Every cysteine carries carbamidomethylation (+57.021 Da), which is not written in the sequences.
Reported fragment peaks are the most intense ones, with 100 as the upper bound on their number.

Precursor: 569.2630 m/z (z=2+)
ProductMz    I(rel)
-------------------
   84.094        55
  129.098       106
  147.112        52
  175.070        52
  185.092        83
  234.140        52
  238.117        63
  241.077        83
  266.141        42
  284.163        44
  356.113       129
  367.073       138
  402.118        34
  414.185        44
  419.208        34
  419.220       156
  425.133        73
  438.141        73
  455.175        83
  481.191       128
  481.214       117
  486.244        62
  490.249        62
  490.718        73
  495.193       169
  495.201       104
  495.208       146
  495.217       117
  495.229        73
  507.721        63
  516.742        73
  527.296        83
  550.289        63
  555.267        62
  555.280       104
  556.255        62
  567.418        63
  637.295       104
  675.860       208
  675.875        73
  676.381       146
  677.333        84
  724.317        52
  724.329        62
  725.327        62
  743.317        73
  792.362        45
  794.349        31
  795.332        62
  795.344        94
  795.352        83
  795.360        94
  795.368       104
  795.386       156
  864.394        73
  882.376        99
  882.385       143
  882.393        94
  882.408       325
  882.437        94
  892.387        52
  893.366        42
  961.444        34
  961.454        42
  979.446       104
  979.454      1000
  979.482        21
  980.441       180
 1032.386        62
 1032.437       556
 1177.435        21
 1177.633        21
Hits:
- SAPSASSMGGASK, confident
PTMs: none; Elemental formula: C44H76N14O19S; Theoretical neutral mass: 1136.5132 Da; Intensity explained: 25%; Cleavages seen: 8 of 12; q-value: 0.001; Protein: UPF0323 lipoprotein HP_0232 (HP_0232, O25018); Organism: Helicobacter pylori; Neutral mass: 1136.511 Da; Residues the ladder does not order: S1-A2, S7-M8, G9-A11
Fragment matches:
147.112	y(1)
234.140	y(2)
238.117	b(3)-H2O
419.220	y(5)
516.742	y(12)-H2O++
637.295	y(7)
724.329	y(8)
795.368	y(9)
864.394	y(10)-H2O
882.393	y(10)
961.444	y(11)-H2O
979.454	y(11)

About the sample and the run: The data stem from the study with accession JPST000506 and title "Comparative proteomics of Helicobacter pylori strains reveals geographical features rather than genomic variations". Digestion enzyme: trypsin.